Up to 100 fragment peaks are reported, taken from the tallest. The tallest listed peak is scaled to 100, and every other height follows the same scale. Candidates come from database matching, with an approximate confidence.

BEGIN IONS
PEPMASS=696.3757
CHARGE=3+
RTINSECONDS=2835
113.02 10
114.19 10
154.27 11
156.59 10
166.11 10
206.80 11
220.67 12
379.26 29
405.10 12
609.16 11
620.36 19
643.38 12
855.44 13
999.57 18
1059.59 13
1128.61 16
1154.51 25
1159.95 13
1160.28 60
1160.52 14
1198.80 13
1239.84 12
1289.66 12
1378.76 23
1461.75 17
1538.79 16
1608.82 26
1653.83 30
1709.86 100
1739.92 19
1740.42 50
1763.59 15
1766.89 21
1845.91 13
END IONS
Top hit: (+304.21)-GTFATLSELHC(+57.02)DK(+304.21) (confident, 99%)
Formula: C79[13C]14H149N19[15N]4O28S
Intensity explained: 43%
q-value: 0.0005
Source protein: Hemoglobin subunit beta (HBB, P68871)
Residues whose order the peaks leave open: A4-T5, L6-S7, L9-H10
Fragment matches: 1709.86: z12, 1653.83: c12, 379.26: c1, 1608.82: z11, 1378.76: c10, 999.57: c7, 1461.75: z10, 1538.79: c11, 1128.61: c8, 855.44: z12^2, 1289.66: z8

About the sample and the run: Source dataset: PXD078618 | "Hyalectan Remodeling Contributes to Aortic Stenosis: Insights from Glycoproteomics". The sample under study is from Homo sapiens. Experimental condition: material: aortic valve leaflet; extract: guanidine HCl extract, glycopeptide enriched (HILIC-Z); multiplexed groups: control valve, noncalcified and calcified regions of diseased valve, pooled reference. The peptides result from digestion with trypsin. Mass spectrometer Orbitrap Ascend, fragmentation EThcD.